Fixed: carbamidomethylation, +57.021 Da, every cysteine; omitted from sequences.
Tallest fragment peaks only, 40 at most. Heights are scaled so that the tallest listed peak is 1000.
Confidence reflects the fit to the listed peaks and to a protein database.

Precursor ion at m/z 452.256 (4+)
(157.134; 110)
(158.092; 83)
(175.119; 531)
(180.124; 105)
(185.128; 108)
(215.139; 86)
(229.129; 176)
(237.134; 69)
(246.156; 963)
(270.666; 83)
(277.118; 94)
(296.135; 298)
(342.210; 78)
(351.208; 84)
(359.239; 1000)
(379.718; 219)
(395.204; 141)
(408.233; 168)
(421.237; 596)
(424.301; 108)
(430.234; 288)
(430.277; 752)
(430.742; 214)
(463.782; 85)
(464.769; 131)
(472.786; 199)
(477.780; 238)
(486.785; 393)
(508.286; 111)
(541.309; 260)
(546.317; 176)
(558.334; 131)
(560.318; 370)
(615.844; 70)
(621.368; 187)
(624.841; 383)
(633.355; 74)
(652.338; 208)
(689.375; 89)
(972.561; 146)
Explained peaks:
* 359.239 = y3
* 246.156 = y2
* 430.277 = y4
* 421.237 = b8-H2O++
* 175.119 = y1
* 486.785 = b9++
* 624.841 = b11++
* 560.318 = b10++
* 296.135 = b3
* 541.309 = y5-NH3
* 477.780 = b9-H2O++
* 379.718 = b7++
* 621.368 = b6
* 229.129 = y2-NH3
* 972.561 = b9
* 395.204 = b4
* 558.334 = y5
* 508.286 = b5
* 157.134 = internal-AL-CO
* 185.128 = internal-AL
* 180.124 = y3++
* 277.118 = internal-FE
* 215.139 = internal-TL
* 158.092 = y1-NH3
* 342.210 = y3-NH3
* 237.134 = internal-HV
Possible identities:
* TGHVLLHTLFEQALAR - confident, 99%
Modifications: none | Calculated mass: 1804.9948 Da | Backbone bonds with an ion: 12 of 15 | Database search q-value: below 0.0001 | Protein match: Succinate dehydrogenase flavoprotein subunit (frdA, O66855) | Measured neutral mass: 1804.995 Da | Order not shown by the fragments: T1-H3, T8-L9

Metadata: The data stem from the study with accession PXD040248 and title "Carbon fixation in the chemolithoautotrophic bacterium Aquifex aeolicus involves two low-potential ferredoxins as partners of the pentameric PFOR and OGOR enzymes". This one is from Aquifex aeolicus. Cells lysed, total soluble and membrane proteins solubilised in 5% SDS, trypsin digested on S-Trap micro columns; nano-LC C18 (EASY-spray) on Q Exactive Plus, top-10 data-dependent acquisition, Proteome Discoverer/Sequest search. The protease here was trypsin. The fragments were produced by HCD.